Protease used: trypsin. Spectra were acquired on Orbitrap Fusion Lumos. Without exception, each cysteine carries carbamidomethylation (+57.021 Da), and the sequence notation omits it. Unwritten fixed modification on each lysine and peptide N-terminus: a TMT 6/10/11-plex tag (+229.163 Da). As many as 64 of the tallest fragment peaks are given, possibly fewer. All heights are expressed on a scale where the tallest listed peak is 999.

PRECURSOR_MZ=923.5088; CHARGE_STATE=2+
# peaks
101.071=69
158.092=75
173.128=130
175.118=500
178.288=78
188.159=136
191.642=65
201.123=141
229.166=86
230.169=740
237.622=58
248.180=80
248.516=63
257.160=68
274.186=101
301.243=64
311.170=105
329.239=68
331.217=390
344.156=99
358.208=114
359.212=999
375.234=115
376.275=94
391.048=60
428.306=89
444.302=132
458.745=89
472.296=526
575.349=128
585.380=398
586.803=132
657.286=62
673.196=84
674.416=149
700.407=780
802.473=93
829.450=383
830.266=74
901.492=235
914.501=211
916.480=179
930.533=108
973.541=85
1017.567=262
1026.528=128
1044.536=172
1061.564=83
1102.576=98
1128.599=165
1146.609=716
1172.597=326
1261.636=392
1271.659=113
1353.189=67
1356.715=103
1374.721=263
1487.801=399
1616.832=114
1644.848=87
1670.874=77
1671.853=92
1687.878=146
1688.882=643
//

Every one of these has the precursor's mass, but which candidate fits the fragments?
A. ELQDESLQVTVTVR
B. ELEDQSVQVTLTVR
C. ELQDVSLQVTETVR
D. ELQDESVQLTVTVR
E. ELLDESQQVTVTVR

E, that is, ELLDESQQVTVTVR.

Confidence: 99%
Fragment matches: 175.12 = y1, 274.19 = y2, 375.23 = y3, 575.35 = y5, 674.42 = y6, 802.47 = y7, 930.53 = y8, 1017.57 = y9, 1146.61 = y10, 1261.64 = y11, 1374.72 = y12, 1487.80 = y13, 359.21 = b1, 472.30 = b2, 585.38 = b3, 700.41 = b4, 829.45 = b5, 916.48 = b6, 1044.54 = b7, 1172.60 = b8, 1271.66 = b9, 158.09 = y1-NH3, 257.16 = y2-NH3, 358.21 = y3-NH3, 1128.60 = y10-H2O, 1356.72 = y12-H2O, 1026.53 = b7-H2O, 331.22 = a1, 444.30 = a2, 914.50 = p-H2O²⁺, 173.13 = VT-CO internal, 201.12 = VT internal, 344.16 = SQQ internal, 101.07 = imm Q, 230.17 = whole tag